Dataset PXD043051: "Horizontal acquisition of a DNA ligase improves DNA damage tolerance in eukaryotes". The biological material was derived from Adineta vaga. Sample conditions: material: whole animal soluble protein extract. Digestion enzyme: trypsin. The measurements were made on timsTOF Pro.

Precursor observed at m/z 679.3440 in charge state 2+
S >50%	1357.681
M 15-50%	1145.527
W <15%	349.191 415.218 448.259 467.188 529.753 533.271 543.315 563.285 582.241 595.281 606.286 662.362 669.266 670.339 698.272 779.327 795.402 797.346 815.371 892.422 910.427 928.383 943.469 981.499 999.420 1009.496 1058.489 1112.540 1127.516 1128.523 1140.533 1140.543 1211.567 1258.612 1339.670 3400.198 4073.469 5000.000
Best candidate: VISDKHDDVMAK
Match probability: 99%
Mods: none
Theoretical neutral mass: 1356.6708 Da
Share of listed intensity explained: 87%
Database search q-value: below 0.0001
Neutral mass: 1356.673 Da
Explained peaks:
349.191	y3
415.218	b4
448.259	y4
467.188	internal HDDV
529.753	y9^2
543.315	b5
563.285	y5
606.286	b11^2
662.362	b6-H2O
670.339	prec-H2O^2
795.402	b7
815.371	y7
892.422	b8-H2O
910.427	b8
943.469	y8
981.499	a9
1009.496	b9
1058.489	y9
1112.540	a10
1127.516	y10-H2O
1128.523	y10-H2O iso1
1140.533	b10
1145.527	y10
1211.567	b11
1258.612	y11
1357.681	prec